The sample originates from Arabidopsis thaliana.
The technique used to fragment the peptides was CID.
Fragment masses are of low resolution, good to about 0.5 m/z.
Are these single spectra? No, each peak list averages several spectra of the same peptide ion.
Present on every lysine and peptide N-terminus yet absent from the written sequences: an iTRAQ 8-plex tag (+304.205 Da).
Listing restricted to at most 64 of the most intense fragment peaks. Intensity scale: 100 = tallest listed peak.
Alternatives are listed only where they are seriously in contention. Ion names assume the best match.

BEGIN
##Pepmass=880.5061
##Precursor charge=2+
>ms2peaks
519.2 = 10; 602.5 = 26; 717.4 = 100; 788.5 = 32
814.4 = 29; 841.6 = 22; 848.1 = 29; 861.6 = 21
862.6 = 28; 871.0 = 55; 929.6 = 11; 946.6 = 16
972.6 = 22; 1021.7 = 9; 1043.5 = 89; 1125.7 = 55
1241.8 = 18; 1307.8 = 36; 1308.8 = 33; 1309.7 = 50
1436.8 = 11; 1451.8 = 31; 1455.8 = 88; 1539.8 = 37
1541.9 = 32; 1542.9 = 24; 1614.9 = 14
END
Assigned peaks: 602.5: b3; 717.4: b4; 788.5: b5; 814.4: y4; 946.6: b7; 972.6: y6; 1043.5: y7; 1309.7: b10
Putative peptide: LIADASASFEK (0.99)
Mods: only the fixed ones
Molecular formula: C65[13C]14H130N18[15N]2O24
Calculated monoisotopic mass: 1758.9977 Da
Explained intensity: 39%